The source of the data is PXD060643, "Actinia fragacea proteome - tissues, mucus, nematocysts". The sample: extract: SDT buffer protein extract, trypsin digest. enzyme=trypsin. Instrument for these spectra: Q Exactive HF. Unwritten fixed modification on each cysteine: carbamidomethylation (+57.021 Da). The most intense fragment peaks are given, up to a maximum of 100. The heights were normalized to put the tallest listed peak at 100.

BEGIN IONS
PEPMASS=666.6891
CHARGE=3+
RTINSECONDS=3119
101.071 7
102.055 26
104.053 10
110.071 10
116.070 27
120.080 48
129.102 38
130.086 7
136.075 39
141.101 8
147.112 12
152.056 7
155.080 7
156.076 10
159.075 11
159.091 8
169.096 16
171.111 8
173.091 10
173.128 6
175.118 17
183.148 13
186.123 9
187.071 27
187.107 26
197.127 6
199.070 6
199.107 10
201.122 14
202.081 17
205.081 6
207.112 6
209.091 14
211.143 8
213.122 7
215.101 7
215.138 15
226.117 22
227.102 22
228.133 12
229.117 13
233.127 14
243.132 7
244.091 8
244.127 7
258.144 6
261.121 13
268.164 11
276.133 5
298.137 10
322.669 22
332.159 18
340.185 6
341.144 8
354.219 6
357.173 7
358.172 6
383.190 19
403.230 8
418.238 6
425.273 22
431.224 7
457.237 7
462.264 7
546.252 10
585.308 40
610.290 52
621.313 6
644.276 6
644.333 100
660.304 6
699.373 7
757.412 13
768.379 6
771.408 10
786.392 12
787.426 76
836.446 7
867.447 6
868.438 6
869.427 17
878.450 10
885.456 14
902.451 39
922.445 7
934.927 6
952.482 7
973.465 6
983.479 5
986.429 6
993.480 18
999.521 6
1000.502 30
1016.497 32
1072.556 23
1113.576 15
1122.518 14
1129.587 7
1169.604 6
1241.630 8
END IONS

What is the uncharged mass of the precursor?
1997.045 Da, from (m/z − 1.00728) × 3.

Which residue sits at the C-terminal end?
R, arginine.

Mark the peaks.
102.06: Imm-E, 175.12: y1, 226.12: b2-NH3, 322.67: y5²⁺, 340.19: internal EIP, 341.14: b3-NH3, 357.17: internal LNE, 358.17: b3, 418.24: y3, 457.24: b4, 621.31: b11²⁺, 644.33: y5, 699.37: b6, 757.41: y6, 768.38: b7-H2O, 771.41: y13²⁺, 786.39: b7, 867.45: b8-H2O, 868.44: b8-NH3, 869.43: y7-NH3, 878.45: y15²⁺, 885.46: b8, 983.48: y8-NH3, 999.52: prec²⁺, 1000.50: y8, 1113.58: y9, 1241.63: b11

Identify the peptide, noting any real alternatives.
NKDVIESVLNEIPEKDR
P(correct): 0.98
Competing matches: none found

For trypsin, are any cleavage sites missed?
The count is 2, after K2 and K15.

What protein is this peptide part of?
Serine/threonine-protein phosphatase 6 regulatory subunit 3-like (LOC116301048, A0A6P8IGW5, Actinia tenebrosa), residues 471 to 487.

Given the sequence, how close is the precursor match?
Error +1.3 ppm vs. calculated m/z 666.6883.